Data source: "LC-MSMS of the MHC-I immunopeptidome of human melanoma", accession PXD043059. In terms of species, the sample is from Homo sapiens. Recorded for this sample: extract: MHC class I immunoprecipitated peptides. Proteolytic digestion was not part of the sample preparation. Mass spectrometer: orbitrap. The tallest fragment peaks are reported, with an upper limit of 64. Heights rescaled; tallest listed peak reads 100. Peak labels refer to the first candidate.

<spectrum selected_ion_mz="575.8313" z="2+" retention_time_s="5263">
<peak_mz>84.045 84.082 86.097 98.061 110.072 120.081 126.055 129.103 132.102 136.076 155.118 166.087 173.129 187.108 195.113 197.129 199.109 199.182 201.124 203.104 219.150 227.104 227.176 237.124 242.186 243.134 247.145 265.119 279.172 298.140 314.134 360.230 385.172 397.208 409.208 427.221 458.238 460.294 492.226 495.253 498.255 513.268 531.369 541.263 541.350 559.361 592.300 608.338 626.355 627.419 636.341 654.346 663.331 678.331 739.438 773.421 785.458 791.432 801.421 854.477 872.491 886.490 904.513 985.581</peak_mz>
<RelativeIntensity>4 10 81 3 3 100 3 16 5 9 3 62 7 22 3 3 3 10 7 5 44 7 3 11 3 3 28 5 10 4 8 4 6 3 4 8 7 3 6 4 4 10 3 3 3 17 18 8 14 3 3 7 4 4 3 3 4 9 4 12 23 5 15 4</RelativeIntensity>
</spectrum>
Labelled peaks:
* 166.087 = y1 +F
* 279.172 = y2 +L
* 592.300 = y5 +PES
* 663.331 = y6 +A
* 791.432 = y7 +K
* 904.513 = y8 +I
* 247.145 = b2 +VF
* 360.230 = b3 +I
* 559.361 = b5 +KA
* 785.458 = b7 +PE
* 872.491 = b8 +S
* 985.581 = b9 +L
* 773.421 = y7-H2O
* 541.350 = b5-H2O
* 854.477 = b8-H2O
* 219.150 = a2
* 531.369 = a5
* 173.129 = internal SL-CO
* 199.109 = internal PE-CO
* 201.124 = internal SL
* 227.104 = internal PE
* 242.186 = internal IK
* 298.140 = internal APE
* 314.134 = internal PES
* 385.172 = internal APES
* 427.221 = internal PESL
* 460.294 = internal FIKA
* 84.045 = immonium E-H2O
* 84.082 = immonium K-NH3
* 86.097 = immonium L/I
* 120.081 = immonium F
Shortlist:
#1 VFIKAPESLF: 99%
Modifications: none
Monoisotopic mass: 1149.6434 Da
Backbone bonds with an ion: 7 of 9
Organism: Homo sapiens
Neutral mass: 1149.648 Da
Order taken from the database: V1-F2, P6-E7